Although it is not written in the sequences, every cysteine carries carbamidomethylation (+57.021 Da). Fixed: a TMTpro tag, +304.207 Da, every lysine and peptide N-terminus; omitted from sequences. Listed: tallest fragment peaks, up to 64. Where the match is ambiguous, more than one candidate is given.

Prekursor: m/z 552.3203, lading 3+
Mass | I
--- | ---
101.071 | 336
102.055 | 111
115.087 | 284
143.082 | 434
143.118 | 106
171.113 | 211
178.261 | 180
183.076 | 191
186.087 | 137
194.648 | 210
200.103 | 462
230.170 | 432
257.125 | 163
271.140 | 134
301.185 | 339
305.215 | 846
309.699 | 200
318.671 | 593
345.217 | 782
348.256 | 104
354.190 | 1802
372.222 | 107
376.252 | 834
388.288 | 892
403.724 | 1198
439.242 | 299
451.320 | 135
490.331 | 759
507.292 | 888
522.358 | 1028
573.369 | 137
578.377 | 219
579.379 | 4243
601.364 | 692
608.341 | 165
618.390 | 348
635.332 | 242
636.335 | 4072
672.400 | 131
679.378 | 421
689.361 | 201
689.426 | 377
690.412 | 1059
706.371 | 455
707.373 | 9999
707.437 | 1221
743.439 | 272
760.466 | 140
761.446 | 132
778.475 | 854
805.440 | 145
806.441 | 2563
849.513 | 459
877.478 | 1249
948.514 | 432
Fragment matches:
  522.358 y2
  579.379 y3
  707.437 y4
  778.475 y5
  849.513 y6
  376.252 b1
  507.292 b2
  636.335 b3
  707.373 b4
  806.441 b5
  877.478 b6
  948.514 b7
  689.426 y4-H2O
  690.412 y4-NH3
  761.446 y5-NH3
  689.361 b4-H2O
  348.256 a1
  608.341 a3
  679.378 a4
  115.087 internal AA-CO
  143.082 internal AA
  143.118 internal AV-CO
  171.113 internal AV
  186.087 internal QG
  200.103 internal AQ
  257.125 internal AQG
  271.140 internal AAQ
  490.331 internal GK
  618.390 internal QGK
  101.071 imm Q
  102.055 imm E
  305.215 whole tag
Best match: AMEAVAAQGKA (very high)
Calculated mass: 1653.9369 Da
Precursor error: +1.3 ppm
Intensity explained: 78%
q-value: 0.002
Protein match: Phosphoglycerate mutase 2 (Pgam2, O70250)
Organism: Mus musculus
Neutral mass: 1653.939 Da
Stretches of unproven order: K10-A11

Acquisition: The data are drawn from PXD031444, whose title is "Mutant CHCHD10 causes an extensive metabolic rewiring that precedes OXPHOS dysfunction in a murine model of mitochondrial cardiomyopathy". Biological source: Mus musculus. Proteolytic enzyme: trypsin. MS instrument: Orbitrap Fusion Lumos | fragmentation: HCD.